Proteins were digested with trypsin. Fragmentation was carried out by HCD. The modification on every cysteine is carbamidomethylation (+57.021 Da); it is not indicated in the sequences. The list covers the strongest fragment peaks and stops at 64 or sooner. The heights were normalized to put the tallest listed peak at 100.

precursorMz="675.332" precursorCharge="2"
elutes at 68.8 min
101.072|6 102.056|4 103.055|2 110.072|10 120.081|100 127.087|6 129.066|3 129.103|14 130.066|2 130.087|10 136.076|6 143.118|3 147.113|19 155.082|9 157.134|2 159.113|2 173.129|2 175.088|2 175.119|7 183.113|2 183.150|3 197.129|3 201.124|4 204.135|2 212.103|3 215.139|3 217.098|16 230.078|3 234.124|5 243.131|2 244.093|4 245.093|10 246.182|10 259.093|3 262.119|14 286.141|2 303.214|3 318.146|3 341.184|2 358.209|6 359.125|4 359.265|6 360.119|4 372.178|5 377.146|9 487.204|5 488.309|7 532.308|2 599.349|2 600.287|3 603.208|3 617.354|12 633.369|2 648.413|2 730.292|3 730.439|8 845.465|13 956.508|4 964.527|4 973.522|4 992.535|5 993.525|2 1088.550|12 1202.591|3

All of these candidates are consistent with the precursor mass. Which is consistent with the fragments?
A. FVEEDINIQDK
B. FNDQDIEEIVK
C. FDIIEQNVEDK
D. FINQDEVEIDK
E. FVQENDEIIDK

Answer B: FNDQDIEEIVK. Series b and y, matched ions: 2 for A, 12 for B, 2 for C, 2 for D and 4 for E.

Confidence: secure
Fragment annotation:
- y(1), 147.113
- y(2), 246.182
- y(3), 359.265
- y(4), 488.309
- y(5), 617.354
- y(6), 730.439
- y(7), 845.465
- y(8), 973.522
- y(9), 1088.550
- y(10), 1202.591
- b(2), 262.119
- b(3), 377.146
- y(1)-H2O, 129.103
- y(1)-NH3, 130.087
- b(2)-NH3, 245.093
- b(3)-NH3, 360.119
- b(5)-NH3, 603.208
- a(2), 234.124
- int(ND), 230.078
- int(DQ), 244.093
- int(EE), 259.093
- int(IEE), 372.178
- int(DIEE), 487.204
- Imm-Q, 101.072
- Imm-E, 102.056
- Imm-F, 120.081